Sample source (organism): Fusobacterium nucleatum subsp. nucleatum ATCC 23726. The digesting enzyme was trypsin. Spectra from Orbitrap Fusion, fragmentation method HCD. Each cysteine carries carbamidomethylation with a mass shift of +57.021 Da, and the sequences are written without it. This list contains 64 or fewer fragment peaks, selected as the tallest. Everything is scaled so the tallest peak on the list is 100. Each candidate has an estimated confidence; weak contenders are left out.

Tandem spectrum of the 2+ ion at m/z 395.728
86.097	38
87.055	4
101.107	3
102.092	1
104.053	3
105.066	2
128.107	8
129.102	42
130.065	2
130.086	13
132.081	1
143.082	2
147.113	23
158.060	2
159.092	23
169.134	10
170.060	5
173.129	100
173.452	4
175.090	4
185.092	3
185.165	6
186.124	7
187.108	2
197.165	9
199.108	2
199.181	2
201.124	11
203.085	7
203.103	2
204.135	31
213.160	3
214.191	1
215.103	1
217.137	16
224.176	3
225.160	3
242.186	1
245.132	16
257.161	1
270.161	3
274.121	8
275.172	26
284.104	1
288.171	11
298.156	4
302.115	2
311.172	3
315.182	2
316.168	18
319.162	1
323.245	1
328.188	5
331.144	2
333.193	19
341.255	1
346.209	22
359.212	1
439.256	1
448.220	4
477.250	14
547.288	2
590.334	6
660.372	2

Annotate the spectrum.
* 147.113 = y1
* 204.135 = y2
* 275.172 = y3
* 346.209 = y4
* 477.250 = y5
* 590.334 = y6
* 201.124 = b2
* 129.102 = y1-H2O
* 130.086 = y1-NH3
* 186.124 = y2-H2O
* 187.108 = y2-NH3
* 257.161 = y3-H2O
* 173.129 = a2
* 143.082 = internal AA
* 175.090 = internal MA-CO
* 203.085 = internal MA
* 217.137 = internal IM-CO
* 245.132 = internal IM
* 274.121 = internal MAA
* 316.168 = internal IMA
* 331.144 = internal MAAG
* 86.097 = Imm-L/I
* 101.107 = Imm-K
* 104.053 = Imm-M

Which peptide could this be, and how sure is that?
SIIMAAGK
Confidence: 0.99

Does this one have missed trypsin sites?
Count: 0.